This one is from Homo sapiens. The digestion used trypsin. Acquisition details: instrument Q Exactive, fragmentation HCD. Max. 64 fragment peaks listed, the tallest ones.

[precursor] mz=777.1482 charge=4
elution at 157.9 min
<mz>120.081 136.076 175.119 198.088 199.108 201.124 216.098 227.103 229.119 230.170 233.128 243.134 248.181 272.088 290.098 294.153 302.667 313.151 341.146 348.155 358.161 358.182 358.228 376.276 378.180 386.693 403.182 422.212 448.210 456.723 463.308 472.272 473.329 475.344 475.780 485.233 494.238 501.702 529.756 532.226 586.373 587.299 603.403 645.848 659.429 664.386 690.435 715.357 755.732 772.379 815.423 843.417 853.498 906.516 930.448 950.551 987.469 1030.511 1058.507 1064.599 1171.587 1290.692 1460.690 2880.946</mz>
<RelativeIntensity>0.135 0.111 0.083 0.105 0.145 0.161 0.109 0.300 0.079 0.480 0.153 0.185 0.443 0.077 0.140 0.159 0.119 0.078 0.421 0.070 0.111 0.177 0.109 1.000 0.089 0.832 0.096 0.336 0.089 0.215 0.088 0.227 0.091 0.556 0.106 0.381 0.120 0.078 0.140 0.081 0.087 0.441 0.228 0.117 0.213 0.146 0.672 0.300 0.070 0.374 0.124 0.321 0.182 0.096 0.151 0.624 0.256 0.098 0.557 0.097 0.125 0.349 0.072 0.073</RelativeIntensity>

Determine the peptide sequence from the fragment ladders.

Precursor at m/z 777.1482 and 4+, hence neutral mass 3104.564 Da.

y series read C-terminus first; origin at water plus a proton (19.018):
y1 376.276: +357.258 = K(+229.16)
y2 475.344: +99.068 = V
y3 603.403: +128.059 = Q
y4 690.435: +87.032 = S
y5 853.498: +163.063 = Y
y6 950.551: +97.053 = P
y7 1064.599: +114.048 = N
y9 1290.692: +226.093 = perhaps E + P (order unknown)
From the final y ion to the full peptide (MH+): 1814.88 = an unread stretch

b ions, from the N-terminus, starting at a proton (1.007):
b? 358.228: +357.221 = perhaps Q, or A + G, after taking off the terminal +229.16 (order unknown)
b? 472.272: +114.044 = N
b? 587.299: +115.027 = D
b? 715.357: +128.058 = Q
b? 772.379: +57.022 = G
b? 843.417: +71.038 = A
b? 930.448: +87.031 = S
b? 987.469: +57.021 = G
b? 1058.507: +71.038 = A
b? 1171.587: +113.080 = L/I
b? 1460.690: +289.103 = an unread stretch

Between the cleavages of b 1460.690 and y 1290.692, by the precursor mass: 355.20 = an unread stretch

Reading, N- to C-terminus: {357.221}NDQGASGAL{289.103}{355.20}{226.093}NPYSQVK[TMT6plex] (unresolved stretches are given as masses). Each L may be isoleucine.

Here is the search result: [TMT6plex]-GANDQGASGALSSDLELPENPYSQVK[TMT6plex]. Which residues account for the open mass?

The gap of 357.221 is [TMT6plex]-GA, calculated 357.222.
The gap of 289.103 is SSD, calculated 289.091.
The gap of 355.20 is LEL, calculated 355.211.
The gap of 226.093 is PE, calculated 226.095.
Peptide mass: 3104.567 Da (calculated).

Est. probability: 0.99
Fragment ions: 136.076: immonium Y, 198.088: int. SQ-H2O, 199.108: int. PE-CO, 201.124: int. LS, 216.098: int. SQ, 227.103: int. PE, 229.119: int. DL, 230.170: tag ion, 243.134: int. LE, 272.088: int. SSD-H2O, 290.098: int. SSD, 341.146: int. PEN, 348.155: int. PYS, 358.161: int. DLE, 358.228: b2, 376.276: y1, 403.182: int. LSSD, 472.272: b3, 475.344: y2, 475.780: y6 2+, 586.373: y3-NH3, 587.299: b4, 603.403: y3, 645.848: y9 2+, 690.435: y4, 715.357: b5, 772.379: b6, 815.423: a7, 843.417: b7, 853.498: y5, 930.448: b8, 950.551: y6, 987.469: b9, 1030.511: a10, 1058.507: b10, 1064.599: y7, 1171.587: b11, 1290.692: y9, 1460.690: b14